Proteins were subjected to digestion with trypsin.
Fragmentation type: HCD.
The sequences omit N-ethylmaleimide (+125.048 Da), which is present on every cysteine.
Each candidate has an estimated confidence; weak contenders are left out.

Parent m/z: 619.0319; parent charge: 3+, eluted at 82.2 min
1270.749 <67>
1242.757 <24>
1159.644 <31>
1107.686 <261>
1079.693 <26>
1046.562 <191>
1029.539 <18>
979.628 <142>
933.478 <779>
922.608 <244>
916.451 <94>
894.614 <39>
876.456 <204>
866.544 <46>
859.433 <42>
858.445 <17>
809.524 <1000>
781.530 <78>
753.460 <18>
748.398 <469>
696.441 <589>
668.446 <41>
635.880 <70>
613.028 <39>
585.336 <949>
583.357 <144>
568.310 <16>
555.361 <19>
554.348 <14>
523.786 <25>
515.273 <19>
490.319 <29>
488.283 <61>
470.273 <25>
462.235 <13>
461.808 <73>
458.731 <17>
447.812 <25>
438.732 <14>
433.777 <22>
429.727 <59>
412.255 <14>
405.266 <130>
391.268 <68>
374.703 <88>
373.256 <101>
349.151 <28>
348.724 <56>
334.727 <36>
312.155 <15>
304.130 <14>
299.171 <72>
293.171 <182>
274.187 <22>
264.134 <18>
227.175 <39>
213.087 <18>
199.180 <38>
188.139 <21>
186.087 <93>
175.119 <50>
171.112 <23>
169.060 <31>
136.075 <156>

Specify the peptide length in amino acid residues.
Its length is 16 residues.

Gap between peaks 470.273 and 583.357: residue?
Observed 113.084, residue mass 113.084, matched to leucine or isoleucine (L/I).

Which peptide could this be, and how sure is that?
AREILLLLGQYPDVVR
Estimated probability: 99%

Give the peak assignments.
809.524 is b7; 585.336 is y5; 933.478 is y8; 696.441 is b6; 748.398 is y6; 1107.686 is b10; 922.608 is b8; 876.456 is y7; 1046.562 is y9; 293.171 is y5^2; 136.075 is imm(Y); 583.357 is b5; 979.628 is b9; 405.266 is b7^2; 373.256 is y3; 916.451 is y8-NH3; 186.087 is int(GQ); 374.703 is y6^2; 781.530 is a7; 461.808 is b8^2; 299.171 is int(LGQ); 635.880 is b11^2; 1270.749 is b11; 488.283 is y4; 429.727 is y7-H2O^2; 348.724 is b6^2; 175.119 is y1; 859.433 is y7-NH3; 668.446 is a6; 227.175 is int(IL); 613.028 is precursor-H2O^3; 894.614 is a8; 199.180 is int(IL-CO); 1159.644 is y10; 490.319 is b9^2; 349.151 is int(GQY); 1079.693 is a10; 470.273 is b4; 523.786 is y9^2; 1242.757 is a11; 171.112 is int(LG); 274.187 is y2; 515.273 is y9-NH3^2; 555.361 is a5; 213.087 is int(PD); 1029.539 is y9-NH3; 458.731 is y8-NH3^2; 858.445 is y7-H2O; 568.310 is y5-NH3; 312.155 is int(PDV); 412.255 is int(LLGQ); 438.732 is y7^2; 554.348 is b10^2; 462.235 is int(LGQY)

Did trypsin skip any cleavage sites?
The enzyme failed to cut after R2, giving a count of 1.